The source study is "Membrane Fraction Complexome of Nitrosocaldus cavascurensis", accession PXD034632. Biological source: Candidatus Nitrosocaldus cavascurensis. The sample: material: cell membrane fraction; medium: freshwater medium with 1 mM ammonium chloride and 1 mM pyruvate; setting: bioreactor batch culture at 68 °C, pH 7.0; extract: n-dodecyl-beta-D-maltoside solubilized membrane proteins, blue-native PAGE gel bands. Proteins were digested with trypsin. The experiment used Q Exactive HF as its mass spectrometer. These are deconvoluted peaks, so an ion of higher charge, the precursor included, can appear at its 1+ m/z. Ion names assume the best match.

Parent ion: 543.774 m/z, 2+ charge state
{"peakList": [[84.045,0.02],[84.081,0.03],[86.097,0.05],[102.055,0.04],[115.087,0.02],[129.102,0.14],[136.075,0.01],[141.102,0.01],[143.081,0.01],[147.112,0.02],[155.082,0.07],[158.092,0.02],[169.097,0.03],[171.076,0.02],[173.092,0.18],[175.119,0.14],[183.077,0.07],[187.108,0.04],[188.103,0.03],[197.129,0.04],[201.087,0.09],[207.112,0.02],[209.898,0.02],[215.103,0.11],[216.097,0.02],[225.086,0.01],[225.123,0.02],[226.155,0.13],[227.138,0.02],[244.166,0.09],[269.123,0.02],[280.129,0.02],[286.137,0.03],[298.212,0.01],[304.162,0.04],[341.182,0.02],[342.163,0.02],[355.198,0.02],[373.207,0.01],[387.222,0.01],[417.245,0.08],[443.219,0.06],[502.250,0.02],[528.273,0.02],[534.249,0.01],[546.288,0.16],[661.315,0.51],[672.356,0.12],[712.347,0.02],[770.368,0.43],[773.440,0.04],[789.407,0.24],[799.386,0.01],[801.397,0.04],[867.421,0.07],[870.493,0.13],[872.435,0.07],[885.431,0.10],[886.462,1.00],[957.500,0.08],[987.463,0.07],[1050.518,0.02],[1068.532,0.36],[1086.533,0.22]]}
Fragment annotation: [(84.045, "Imm-E-H2O"), (84.081, "Imm-K-NH3"), (86.097, "Imm-L/I"), (102.055, "Imm-E"), (129.102, "y(1)-H2O"), (147.112, "y(1)"), (187.108, "a(2)"), (215.103, "b(2)"), (226.155, "y(2)-H2O"), (227.138, "y(2)-NH3"), (244.166, "y(2)"), (286.137, "b(3)"), (355.198, "y(3)-H2O"), (373.207, "y(3)"), (502.250, "y(4)"), (672.356, "y(6)"), (801.397, "y(7)"), (872.435, "y(8)"), (987.463, "y(9)"), (1086.533, "precursor")]
ID: VDAEGIEEPK
Posterior probability: 90%
Chemical formula: C46H75N11O19; Calculated monoisotopic mass: 1085.5241 Da; Explained intensity: 23%; Bond coverage: 8 of 9; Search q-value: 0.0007; Protein match: Uncharacterized protein (NCAV_0958, A0A2K5AR77); Protein's organism: Candidatus Nitrosocaldus; Precursor neutral mass: 1085.533 Da; Order not shown by the fragments: G5-I6
Apparently also in the isolation window: EAPKDEIER (2+), giving y(1) 175.119, b(2) 201.087, y(2) 304.162, y(3) 417.245, y(4) 546.288, y(5) 661.315, y(6) 789.407, y(7) 886.462, y(8) 957.500